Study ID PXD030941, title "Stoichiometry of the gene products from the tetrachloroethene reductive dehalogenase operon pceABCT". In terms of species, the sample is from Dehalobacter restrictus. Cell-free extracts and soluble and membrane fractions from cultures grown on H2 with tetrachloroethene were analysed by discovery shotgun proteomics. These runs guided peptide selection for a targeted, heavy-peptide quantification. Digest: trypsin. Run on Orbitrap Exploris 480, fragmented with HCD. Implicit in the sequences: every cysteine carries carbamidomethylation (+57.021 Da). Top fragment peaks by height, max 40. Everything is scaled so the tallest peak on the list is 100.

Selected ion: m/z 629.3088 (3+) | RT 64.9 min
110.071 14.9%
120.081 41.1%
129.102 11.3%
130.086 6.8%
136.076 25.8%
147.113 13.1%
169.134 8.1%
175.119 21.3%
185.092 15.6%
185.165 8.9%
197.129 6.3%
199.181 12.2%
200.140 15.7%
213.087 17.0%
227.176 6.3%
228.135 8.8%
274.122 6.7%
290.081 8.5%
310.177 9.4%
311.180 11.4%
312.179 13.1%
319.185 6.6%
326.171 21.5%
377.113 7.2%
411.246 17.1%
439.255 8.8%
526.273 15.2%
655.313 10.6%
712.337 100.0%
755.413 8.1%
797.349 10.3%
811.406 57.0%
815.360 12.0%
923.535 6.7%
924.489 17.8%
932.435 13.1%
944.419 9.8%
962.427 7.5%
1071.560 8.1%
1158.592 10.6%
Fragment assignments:
y1 +R	175.12
y2 +H	312.18
y3 +V	411.25
y4 +D	526.27
y5 +E	655.31
y6 +G	712.34
y7 +V	811.41
y8 +L	924.49
y9 +F	1071.56
y10 +S	1158.59
b2 +DP	213.09
b3 +I	326.17
b4 +L	439.26
b7 +CES	815.36
b8 +F	962.43
b7-18	797.35
b8-18	944.42
a2	185.09
IL-28 internal	199.18
IL internal	227.18
LC internal	274.12
CE internal	290.08
CES internal	377.11
H immonium	110.07
F immonium	120.08
Best candidate: DPILCESFLVGEDVHR
Confidence in the match: 98%
Modified residues: only the fixed ones
Monoisotopic mass: 1884.9040 Da
Cleavages seen: 13 of 15
From protein: DNA polymerase I (polA, A0A857DJX1)
Protein positions: 690-705
Taxon: Dehalobacter restrictus
Neutral mass: 1884.905 Da